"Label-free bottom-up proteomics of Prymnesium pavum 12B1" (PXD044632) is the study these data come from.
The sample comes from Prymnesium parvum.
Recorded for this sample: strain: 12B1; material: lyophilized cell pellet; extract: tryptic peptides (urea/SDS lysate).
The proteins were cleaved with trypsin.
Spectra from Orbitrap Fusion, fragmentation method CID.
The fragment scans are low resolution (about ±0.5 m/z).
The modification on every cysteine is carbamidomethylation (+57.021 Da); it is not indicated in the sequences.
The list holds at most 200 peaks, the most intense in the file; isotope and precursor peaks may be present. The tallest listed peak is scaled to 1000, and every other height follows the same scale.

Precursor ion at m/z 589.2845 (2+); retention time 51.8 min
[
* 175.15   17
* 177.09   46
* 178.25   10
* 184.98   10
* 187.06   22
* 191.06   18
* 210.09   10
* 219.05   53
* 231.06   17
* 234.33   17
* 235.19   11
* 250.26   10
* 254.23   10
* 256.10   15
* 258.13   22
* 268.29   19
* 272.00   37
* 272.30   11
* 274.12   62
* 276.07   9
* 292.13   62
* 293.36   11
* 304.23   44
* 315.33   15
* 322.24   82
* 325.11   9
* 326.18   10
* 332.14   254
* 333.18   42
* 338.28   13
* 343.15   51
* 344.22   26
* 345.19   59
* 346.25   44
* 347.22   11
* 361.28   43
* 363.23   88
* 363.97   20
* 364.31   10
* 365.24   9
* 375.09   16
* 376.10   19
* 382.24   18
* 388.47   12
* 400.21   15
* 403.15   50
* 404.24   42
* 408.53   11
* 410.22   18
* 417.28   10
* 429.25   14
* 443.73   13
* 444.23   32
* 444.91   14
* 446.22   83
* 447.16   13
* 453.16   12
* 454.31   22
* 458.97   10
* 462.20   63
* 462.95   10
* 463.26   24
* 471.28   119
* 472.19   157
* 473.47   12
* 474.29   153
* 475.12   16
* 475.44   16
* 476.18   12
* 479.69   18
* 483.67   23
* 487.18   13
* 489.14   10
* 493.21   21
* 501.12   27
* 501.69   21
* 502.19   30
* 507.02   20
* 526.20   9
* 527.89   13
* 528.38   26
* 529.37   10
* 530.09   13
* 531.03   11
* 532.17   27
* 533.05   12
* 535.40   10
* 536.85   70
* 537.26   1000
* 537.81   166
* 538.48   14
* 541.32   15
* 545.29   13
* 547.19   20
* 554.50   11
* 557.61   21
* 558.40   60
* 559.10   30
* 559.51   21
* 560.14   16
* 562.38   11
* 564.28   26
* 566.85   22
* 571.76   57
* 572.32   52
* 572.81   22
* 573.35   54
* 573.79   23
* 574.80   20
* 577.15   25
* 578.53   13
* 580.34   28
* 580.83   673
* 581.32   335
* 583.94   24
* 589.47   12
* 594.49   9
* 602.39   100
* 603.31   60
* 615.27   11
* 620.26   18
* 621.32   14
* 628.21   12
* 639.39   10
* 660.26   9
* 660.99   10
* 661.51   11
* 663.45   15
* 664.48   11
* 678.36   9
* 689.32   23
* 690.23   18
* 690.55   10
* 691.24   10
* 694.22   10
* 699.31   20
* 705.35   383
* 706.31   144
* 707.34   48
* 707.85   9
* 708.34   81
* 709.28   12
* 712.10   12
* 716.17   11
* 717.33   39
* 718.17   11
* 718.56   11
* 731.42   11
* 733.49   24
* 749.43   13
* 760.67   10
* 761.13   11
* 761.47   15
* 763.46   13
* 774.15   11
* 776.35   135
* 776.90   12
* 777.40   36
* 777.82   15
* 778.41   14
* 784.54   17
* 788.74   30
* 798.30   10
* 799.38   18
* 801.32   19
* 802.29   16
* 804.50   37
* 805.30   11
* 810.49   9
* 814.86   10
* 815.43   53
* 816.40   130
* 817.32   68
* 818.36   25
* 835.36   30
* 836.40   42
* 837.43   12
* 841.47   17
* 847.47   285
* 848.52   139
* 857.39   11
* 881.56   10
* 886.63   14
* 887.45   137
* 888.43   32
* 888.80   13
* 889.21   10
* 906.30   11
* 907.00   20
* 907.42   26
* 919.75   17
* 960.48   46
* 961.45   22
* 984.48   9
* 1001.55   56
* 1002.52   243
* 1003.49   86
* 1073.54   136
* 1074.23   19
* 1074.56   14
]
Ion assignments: 471.28 is b6, 602.39 is y7-H2O, 363.23 is y4, 462.20 is y5, 274.12 is y3-H2O, 292.13 is y3, 558.40 is b7, 815.43 is b10, 343.15 is b4, 177.09 is y2, 444.23 is y5-H2O, 835.36 is y10, 689.32 is y8-H2O
Best match: TGLAGASGTVADAS
Posterior probability: 99%
Chemical formula: C47H80N14O21
Theoretical neutral mass: 1176.5622 Da
Matched intensity: 9%
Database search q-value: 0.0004
Source protein: Uncharacterized protein (AB1Y20_000018, A0AB34K4N4)
Residues whose order the peaks leave open: T1-A4, G5-A6, G8-T9, A13-S14